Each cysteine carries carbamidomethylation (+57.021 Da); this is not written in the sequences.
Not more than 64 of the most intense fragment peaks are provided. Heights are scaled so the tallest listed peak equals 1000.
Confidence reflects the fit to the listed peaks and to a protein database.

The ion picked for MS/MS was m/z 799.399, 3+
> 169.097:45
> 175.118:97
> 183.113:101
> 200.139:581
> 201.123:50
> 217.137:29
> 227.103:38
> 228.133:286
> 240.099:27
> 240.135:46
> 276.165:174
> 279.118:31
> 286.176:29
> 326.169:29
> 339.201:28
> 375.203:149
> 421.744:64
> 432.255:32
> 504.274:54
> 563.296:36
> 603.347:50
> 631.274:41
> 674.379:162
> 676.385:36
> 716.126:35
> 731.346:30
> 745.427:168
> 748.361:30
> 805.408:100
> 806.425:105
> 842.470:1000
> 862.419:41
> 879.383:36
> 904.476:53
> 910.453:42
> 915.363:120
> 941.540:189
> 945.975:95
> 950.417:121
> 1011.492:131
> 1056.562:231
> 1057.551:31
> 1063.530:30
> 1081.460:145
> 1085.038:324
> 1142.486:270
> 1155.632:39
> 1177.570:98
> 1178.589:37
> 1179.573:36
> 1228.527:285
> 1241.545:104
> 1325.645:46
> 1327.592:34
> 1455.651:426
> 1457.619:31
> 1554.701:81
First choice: NIFMAAQSAADVVDVPAAVVETR and a sodium ion in place of a proton (+21.982 Da), position not fixed by the fragments (prob. 0.90)
Neutral mass: 2395.175 Da
Labelled peaks: [(169.097, "internal PA"), (175.118, "y1"), (200.139, "a2"), (228.133, "b2"), (240.135, "internal PAA"), (276.165, "y2"), (339.201, "internal VPAA"), (375.203, "b3"), (421.744, "y8++"), (504.274, "y4"), (603.347, "y5"), (674.379, "y6"), (745.427, "y7"), (842.470, "y8"), (910.453, "y18++"), (941.540, "y9"), (945.975, "y19++"), (1011.492, "y20++"), (1056.562, "y10"), (1085.038, "y21++"), (1142.486, "b11"), (1155.632, "y11"), (1241.545, "b12"), (1455.651, "b14"), (1554.701, "b15")]

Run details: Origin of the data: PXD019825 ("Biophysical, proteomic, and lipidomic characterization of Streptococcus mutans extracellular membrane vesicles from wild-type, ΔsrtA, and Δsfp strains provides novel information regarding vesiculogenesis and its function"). The sample material stems from Streptococcus mutans serotype C. Sample conditions: material: cytoplasmic membrane; medium: Terleckyj defined medium; genotype: sfp deletion. Enzyme: trypsin. Which instrument? Q Exactive HF.